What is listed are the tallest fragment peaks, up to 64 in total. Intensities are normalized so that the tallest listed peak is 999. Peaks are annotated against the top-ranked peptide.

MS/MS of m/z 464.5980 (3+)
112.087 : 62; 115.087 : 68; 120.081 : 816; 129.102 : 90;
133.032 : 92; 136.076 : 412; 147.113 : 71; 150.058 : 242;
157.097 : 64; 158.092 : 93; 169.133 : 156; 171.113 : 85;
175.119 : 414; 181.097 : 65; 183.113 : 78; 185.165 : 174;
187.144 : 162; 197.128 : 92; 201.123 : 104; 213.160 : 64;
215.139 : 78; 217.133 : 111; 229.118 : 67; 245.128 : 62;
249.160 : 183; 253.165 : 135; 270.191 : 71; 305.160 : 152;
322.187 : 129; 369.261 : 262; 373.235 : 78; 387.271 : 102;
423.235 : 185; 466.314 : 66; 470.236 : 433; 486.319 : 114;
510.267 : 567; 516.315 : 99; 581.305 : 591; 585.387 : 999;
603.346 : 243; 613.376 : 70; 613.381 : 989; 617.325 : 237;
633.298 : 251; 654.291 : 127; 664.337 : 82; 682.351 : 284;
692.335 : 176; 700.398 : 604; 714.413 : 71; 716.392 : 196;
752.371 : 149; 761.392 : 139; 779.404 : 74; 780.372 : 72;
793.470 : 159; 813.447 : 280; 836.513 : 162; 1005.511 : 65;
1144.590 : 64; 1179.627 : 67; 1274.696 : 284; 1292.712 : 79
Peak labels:
175.12,y1 +R
322.19,y2 +F
423.24,y3 +T
510.27,y4 +S
581.31,y5 +A
682.35,y6 +T
779.40,y7 +P
1179.63,y10 +RPF
1292.71,y11 +L
213.16,b2 +VL
369.26,b3 +R
466.31,b4 +P
613.38,b5 +F
158.09,y1-NH3
305.16,y2-NH3
664.34,y6-H2O
761.39,y7-H2O
1005.51,y9-H2O
1274.70,y11-H2O
793.47,b7-H2O
185.17,a2
585.39,a5
217.13,internal-PF-CO
245.13,internal-PF
270.19,internal-LR
112.09,immonium R-NH3
120.08,immonium F
Leading candidate: VLRPFPTASTFR
Certainty: almost certain, 99%
Monoisotopic mass: 1390.7721 Da; Error: +0.0 ppm; Explained intensity: 55%; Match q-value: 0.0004; Precursor neutral mass: 1390.772 Da; Order not fixed by the main ion series: none

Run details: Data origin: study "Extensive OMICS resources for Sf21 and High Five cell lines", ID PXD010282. Species listed for the study: Spodoptera frugiperda and Trichoplusia ni. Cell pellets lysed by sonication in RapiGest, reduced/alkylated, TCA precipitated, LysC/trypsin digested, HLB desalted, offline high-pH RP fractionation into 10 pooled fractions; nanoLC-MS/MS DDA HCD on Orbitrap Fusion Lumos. Recorded for this sample: strain: Sf21; material: cells; extract: tryptic peptides, high pH reversed-phase prefractionated; method: MaxQuant Andromeda peak list, HCD FTMS. Cleavage enzyme: trypsin. Multiply charged fragments may be listed at their singly charged m/z, since the data were charge-deconvoluted.